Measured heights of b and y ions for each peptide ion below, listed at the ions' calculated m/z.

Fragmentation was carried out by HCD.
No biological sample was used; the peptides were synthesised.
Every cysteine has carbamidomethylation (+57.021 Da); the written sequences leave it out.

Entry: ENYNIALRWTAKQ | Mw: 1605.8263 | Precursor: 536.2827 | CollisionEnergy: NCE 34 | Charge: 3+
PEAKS
[147.08,100%] = y1
[244.09,19%] = b2
[275.17,35%] = y2
[346.21,10%] = y3
[395.22,11%] = y6++
[407.16,3%] = b3
[447.26,8%] = y4
[451.76,34%] = y7++
[487.28,89%] = y8++
[543.82,44%] = y9++
[600.85,35%] = y10++
[633.34,7%] = y5
[682.38,23%] = y11++
[730.89,4%] = b12++
[739.40,7%] = y12++
[789.44,8%] = y6
[902.52,9%] = y7
[973.56,26%] = y8
[1086.64,6%] = y9
[1200.68,3%] = y10
END

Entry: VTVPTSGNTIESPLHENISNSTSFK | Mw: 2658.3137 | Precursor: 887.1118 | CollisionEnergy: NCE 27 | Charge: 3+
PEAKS
[201.12,14%] = b2
[632.30,6%] = y11++
[770.37,6%] = y7
[780.89,8%] = y14++
[845.41,5%] = y15++
[901.95,5%] = y16++
[1009.49,6%] = y18++
[1038.01,8%] = y19++
[1081.52,23%] = y20++
[1126.54,8%] = y10
[1132.05,24%] = y21++
[1180.57,100%] = y22++
[1230.11,8%] = y23++
[1263.60,6%] = y11
[1473.73,6%] = y13
[1889.96,5%] = b18
END

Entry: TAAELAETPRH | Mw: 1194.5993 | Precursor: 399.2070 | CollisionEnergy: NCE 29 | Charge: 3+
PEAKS
[156.08,14%] = y1
[173.09,100%] = b2
[205.12,7%] = y3++
[244.13,10%] = b3
[255.64,6%] = y4++
[312.18,4%] = y2
[320.16,4%] = y5++
[355.68,13%] = y6++
[373.17,8%] = b4
[409.23,59%] = y3
[412.22,21%] = y7++
[476.75,5%] = y8++
[486.26,4%] = b5
[510.28,48%] = y4
[512.26,8%] = y9++
[547.78,2%] = y10++
[557.29,2%] = b6
[639.32,55%] = y5
[710.36,66%] = y6
[823.44,26%] = y7
[952.48,2%] = y8
END

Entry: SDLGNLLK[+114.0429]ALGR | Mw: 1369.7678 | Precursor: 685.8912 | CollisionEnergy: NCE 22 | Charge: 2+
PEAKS
[175.12,16%] = y1
[232.14,95%] = y2
[316.15,16%] = b3
[345.22,29%] = y3
[373.17,12%] = b4
[416.26,79%] = y4
[487.21,16%] = b5
[499.81,13%] = y8++
[528.32,40%] = y9++
[584.86,100%] = y10++
[600.30,34%] = b6
[658.40,69%] = y5
[713.38,22%] = b7
[771.48,84%] = y6
[884.57,34%] = y7
[955.52,47%] = b8
[998.61,25%] = y8
[1026.56,24%] = b9
[1055.63,31%] = y9
[1139.64,69%] = b10
[1196.66,16%] = b11
END

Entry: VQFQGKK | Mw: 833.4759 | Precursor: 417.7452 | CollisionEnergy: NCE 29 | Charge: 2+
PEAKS
[147.11,45%] = y1
[228.13,40%] = b2
[275.21,3%] = y2
[332.23,18%] = y3
[368.21,8%] = y6++
[460.29,12%] = y4
[607.36,100%] = y5
[735.41,24%] = y6
END

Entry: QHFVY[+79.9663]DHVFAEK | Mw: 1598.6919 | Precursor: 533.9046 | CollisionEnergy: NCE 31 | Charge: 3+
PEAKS
[147.11,100%] = y1
[266.12,22%] = b2
[276.16,20%] = y2
[347.19,27%] = y3
[365.70,25%] = y6++
[494.26,90%] = y4
[544.73,79%] = y8++
[593.33,56%] = y5
[594.26,59%] = y9++
[667.79,100%] = y10++
[727.30,8%] = b11++
[730.39,12%] = y6
[736.32,10%] = y11++
[845.42,10%] = y7
[1088.44,40%] = y8
END

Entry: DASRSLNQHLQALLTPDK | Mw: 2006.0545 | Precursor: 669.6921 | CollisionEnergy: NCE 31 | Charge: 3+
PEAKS
[147.11,31%] = y1
[187.07,4%] = b2
[262.14,15%] = y2
[359.19,98%] = y3
[372.69,3%] = b7++
[430.20,2%] = b4
[436.71,4%] = b8++
[460.24,24%] = y4
[505.24,74%] = b9++
[517.24,1%] = b5
[561.79,41%] = b10++
[568.33,13%] = y10++
[573.32,8%] = y5
[625.82,58%] = b11++
[630.32,6%] = b6
[661.33,100%] = b12++
[686.41,11%] = y6
[689.38,2%] = y12++
[717.88,70%] = b13++
[744.36,11%] = b7
[757.45,20%] = y7
[774.42,35%] = b14++
[789.44,3%] = y14++
[824.94,19%] = b15++
[867.49,4%] = y15++
[872.42,43%] = b8
[885.50,34%] = y8
[930.98,10%] = b17++
[998.59,21%] = y9
[1009.48,11%] = b9
[1122.57,5%] = b10
[1135.65,3%] = y10
[1434.74,1%] = b13
END

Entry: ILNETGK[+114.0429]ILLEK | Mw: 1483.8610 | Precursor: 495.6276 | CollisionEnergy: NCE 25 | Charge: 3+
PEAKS
[147.11,9%] = y1
[227.18,27%] = b2
[276.16,12%] = y2
[308.21,1%] = y5++
[341.22,3%] = b3
[389.24,17%] = y3
[429.28,4%] = y6++
[435.74,2%] = b7++
[457.79,5%] = y7++
[470.26,4%] = b4
[492.28,2%] = b8++
[502.32,22%] = y4
[508.31,10%] = y8++
[548.82,1%] = b9++
[571.31,2%] = b5
[572.83,16%] = y9++
[615.41,22%] = y5
[628.33,1%] = b6
[629.85,100%] = y10++
[686.40,82%] = y11++
[857.55,3%] = y6
[870.47,7%] = b7
[914.57,11%] = y7
[983.55,5%] = b8
[1015.61,17%] = y8
[1096.64,2%] = b9
[1144.66,3%] = y9
END

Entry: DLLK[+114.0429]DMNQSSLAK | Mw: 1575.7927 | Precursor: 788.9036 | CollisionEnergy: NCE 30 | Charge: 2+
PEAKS
[147.11,17%] = y1
[218.15,20%] = y2
[229.12,52%] = b2
[331.23,7%] = y3
[342.20,12%] = b3
[418.27,12%] = y4
[505.30,18%] = y5
[584.34,12%] = b4
[618.31,48%] = y10++
[633.36,9%] = y6
[674.85,53%] = y11++
[699.37,4%] = b5
[731.39,4%] = y12++
[747.40,24%] = y7
[830.41,4%] = b6
[878.44,29%] = y8
[944.45,2%] = b7
[993.47,100%] = y9
[1235.60,42%] = y10
[1246.57,2%] = b10
[1348.69,6%] = y11
END

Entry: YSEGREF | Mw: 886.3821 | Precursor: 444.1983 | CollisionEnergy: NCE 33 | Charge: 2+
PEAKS
[166.09,1%] = y1
[251.10,6%] = b2
[297.14,2%] = b5++
[508.25,37%] = y4
[593.27,6%] = b5
[637.29,51%] = y5
[724.33,100%] = y6
END

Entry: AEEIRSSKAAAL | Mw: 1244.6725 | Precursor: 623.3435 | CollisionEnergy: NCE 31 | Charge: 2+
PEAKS
[132.10,12%] = y1
[201.09,52%] = b2
[203.14,29%] = y2
[274.18,7%] = y3
[330.13,22%] = b3
[345.21,6%] = y4
[451.24,9%] = b8++
[458.78,22%] = y9++
[486.76,53%] = b9++
[522.28,100%] = b10++
[523.30,13%] = y10++
[557.80,65%] = b11++
[587.82,7%] = y11++
[599.31,12%] = b5
[773.38,19%] = b7
[803.47,7%] = y8
[901.47,40%] = b8
[916.56,6%] = y9
[972.51,32%] = b9
[1043.55,23%] = b10
[1045.60,7%] = y10
END

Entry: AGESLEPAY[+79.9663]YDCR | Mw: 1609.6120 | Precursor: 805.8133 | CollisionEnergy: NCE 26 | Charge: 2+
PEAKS
[129.07,1%] = b2
[175.12,4%] = y1
[258.11,4%] = b3
[335.15,9%] = y2
[345.14,4%] = b4
[458.22,8%] = b5
[512.68,11%] = y7++
[587.27,14%] = b6
[613.24,5%] = y4
[856.27,1%] = y5
[927.31,1%] = y6
[1024.36,100%] = y7
[1153.40,14%] = y8
[1266.49,3%] = y9
[1353.52,1%] = y10
END